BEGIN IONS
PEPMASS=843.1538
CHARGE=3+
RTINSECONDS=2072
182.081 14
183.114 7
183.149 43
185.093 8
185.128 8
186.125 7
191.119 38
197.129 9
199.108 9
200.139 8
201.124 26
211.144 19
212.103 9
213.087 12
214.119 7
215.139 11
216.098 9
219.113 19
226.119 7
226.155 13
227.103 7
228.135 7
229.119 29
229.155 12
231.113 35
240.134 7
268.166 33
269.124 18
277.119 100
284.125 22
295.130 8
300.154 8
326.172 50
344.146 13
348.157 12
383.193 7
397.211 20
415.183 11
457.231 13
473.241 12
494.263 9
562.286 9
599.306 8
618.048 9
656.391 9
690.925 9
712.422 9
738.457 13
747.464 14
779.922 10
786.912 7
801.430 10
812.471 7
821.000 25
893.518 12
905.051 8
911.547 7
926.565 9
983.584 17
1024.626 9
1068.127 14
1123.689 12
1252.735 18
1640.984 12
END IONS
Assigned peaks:
- y(2) +EF, 295.130
- y(5) +PAV, 562.286
- b(7), 812.471
- b(8) +V, 911.547
- b(9) +I, 1024.626
- b(10) +V, 1123.689
- b(11) +E, 1252.735
- b(12)^2 +K, 690.925
- b(13)^2 +L, 747.464
- b(14) +F, 1640.984
- b(14)^2, 821.000
- b(17)^2 +PID, 983.584
- y(2)-H2O, 277.119
- b(2)-NH3, 199.108
- b(8)-H2O, 893.518
- b(13)-H2O^2, 738.457
- int(PAV), 268.166
- int(DPA), 284.125
- int(AVE), 300.154
- int(PID), 326.172
- int(DPAV), 383.193
- int(IDPA), 397.211
- int(FPID), 473.241
- int(PIDPA), 494.263
Plausible peptides:
1. KSAIQQRVIVEKLFPIDPAVEF: probable
Mods: none; Monoisotopic mass: 2526.4210 Da; Precursor error: +7.3 ppm; Intensity explained: 45%; Cleavages seen: 10 of 21; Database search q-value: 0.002; Precursor neutral mass: 2526.440 Da; Residues whose order the peaks leave open: K1-R7, P15-D17, P18-V20, E21-F22

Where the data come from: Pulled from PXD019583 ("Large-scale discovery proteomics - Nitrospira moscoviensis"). Source organism: Nitrospira moscoviensis. Recorded for this sample: strain: M-1; genome: NZ_CP011801.1; material: cells; medium: NOB mineral salts medium with nitrite; setting: membrane bioreactor, steady state; extract: membrane protein fraction (DDM solubilised). The proteins were cleaved with chymotrypsin. Measurements were performed with Q Exactive as the instrument.